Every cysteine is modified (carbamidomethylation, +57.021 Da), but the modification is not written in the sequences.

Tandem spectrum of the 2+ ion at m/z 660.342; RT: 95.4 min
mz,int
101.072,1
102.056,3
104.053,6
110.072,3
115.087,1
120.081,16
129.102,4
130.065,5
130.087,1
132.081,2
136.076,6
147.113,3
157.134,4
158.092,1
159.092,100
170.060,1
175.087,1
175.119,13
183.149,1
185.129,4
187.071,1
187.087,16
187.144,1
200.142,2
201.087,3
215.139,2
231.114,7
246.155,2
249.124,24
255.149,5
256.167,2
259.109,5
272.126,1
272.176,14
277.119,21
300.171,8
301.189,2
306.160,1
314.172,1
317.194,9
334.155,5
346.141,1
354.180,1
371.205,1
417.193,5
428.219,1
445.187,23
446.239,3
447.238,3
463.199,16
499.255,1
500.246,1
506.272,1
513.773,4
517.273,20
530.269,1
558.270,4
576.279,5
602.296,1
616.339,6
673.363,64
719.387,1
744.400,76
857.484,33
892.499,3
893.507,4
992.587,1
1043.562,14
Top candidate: EFWLAGVAEAAR
Certainty: secure, 99%
Molecular formula: C61H90N16O17; Calculated mass: 1318.6670 Da; Intensity explained: 82%; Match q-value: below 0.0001; Source protein: DUF4440 domain-containing protein (Pden_3657, A1B880); Position in protein: 11-22; Taxon: Paracoccus denitrificans; Observed mass: 1318.669 Da; Order taken from the database: E1-F2
Labelled peaks: Imm-W 159.09 | y8 744.40 | y7 673.36 | y9 857.48 | a2 249.12 | b3-H2O 445.19 | b2 277.12 | y5 517.27 | b3 463.20 | Imm-F 120.08 | y10 1043.56 | y1 175.12 | y3 317.19 | y3-NH3 300.17 | y6 616.34 | b2-H2O 259.11 | int FW 334.16 | b4 576.28 | b4-H2O 558.27 | int LA-CO 157.13 | int LA 185.13 | y10-NH3²⁺ 513.77 | int FWL 447.24 | int AE 201.09 | a1 102.06 | y4 446.24 | y2 246.16 | int FW-CO 306.16 | int AEA 272.13 | int WLA 371.21 | y1-NH3 158.09 | y5-NH3 500.25

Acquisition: The sample comes from Paracoccus denitrificans PD1222. Recorded for this sample: strain: PD1222; material: cells; time: mid-exponential phase; extract: SDS lysate, tryptic peptides (SP3). Digestion enzyme: trypsin. Instrument = Q Exactive.